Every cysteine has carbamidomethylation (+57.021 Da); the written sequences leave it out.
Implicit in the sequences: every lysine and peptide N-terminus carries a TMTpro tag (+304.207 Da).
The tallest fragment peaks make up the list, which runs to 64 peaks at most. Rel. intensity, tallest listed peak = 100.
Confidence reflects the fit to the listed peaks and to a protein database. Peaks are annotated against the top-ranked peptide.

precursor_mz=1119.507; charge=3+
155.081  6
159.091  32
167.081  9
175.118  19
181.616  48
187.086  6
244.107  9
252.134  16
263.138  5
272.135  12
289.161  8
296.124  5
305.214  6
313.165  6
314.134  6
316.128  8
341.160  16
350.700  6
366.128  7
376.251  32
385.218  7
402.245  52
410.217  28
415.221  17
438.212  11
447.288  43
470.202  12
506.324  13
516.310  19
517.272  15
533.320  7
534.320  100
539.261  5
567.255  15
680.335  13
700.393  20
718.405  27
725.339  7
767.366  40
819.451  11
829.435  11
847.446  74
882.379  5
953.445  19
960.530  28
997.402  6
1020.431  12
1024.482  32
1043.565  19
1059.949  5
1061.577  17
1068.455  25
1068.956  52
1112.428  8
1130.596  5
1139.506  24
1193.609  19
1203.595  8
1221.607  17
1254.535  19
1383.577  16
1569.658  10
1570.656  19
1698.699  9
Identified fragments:
| m/z | ion |
|---|---|
| 175.118 | y1 +R |
| 289.161 | y2 +N |
| 402.245 | y3 +I |
| 517.272 | y4 +D |
| 680.335 | y5 +Y |
| 767.366 | y6 +S |
| 953.445 | y7 +W |
| 1024.482 | y8 +A |
| 1139.506 | y9 +D |
| 1254.535 | y10 +D |
| 1383.577 | y11 +E |
| 1569.658 | y12 +W |
| 1698.699 | y13 +E |
| 1068.455 | y17^2+ |
| 376.251 | b1 +A |
| 447.288 | b2 +A |
| 534.320 | b3 +S |
| 718.405 | b5 +PS |
| 847.446 | b6 +E |
| 960.530 | b7 +L |
| 1061.577 | b8 +T |
| 1221.607 | b9 +C |
| 272.135 | y2-NH3 |
| 385.218 | y3-NH3 |
| 1059.949 | y17-NH3^2+ |
| 516.310 | b3-H2O |
| 700.393 | b5-H2O |
| 829.435 | b6-H2O |
| 1043.565 | b8-H2O |
| 1203.595 | b9-H2O |
| 506.324 | a3 |
| 819.451 | a6 |
| 1193.609 | a9 |
| 155.081 | int(PG) |
| 244.107 | int(GW) |
| 252.134 | int(PPG) |
| 296.124 | int(PSE-H2O) |
| 314.134 | int(PSE) |
| 316.128 | int(WE) |
| 341.160 | int(PGW) |
| 366.128 | int(SYD) |
| 438.212 | int(PPGW) |
| 470.202 | int(PGWE) |
| 567.255 | int(PPGWE) |
| 159.091 | Imm-W |
| 305.214 | cleaved tag |
| 1068.956 | y17^2+ iso1 |
| 1570.656 | y12 iso1 |
Possible peptides:
* AASPSELTCPPGWEWEDDAWSYDINR	0.99
Mods: only the fixed ones
Species: Homo sapiens
Observed mass: 3355.499 Da
Order not shown by the fragments: P4-S5, P10-W13

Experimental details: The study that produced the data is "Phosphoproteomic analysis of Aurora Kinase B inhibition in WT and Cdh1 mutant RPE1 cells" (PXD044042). Derived from Homo sapiens. The sample: strain: RPE1; material: cells; tmt mix: wild type and Cdh1 mutant, barasertib and untreated. Digestion: trypsin. Instrument: Orbitrap Eclipse; fragmentation: HCD.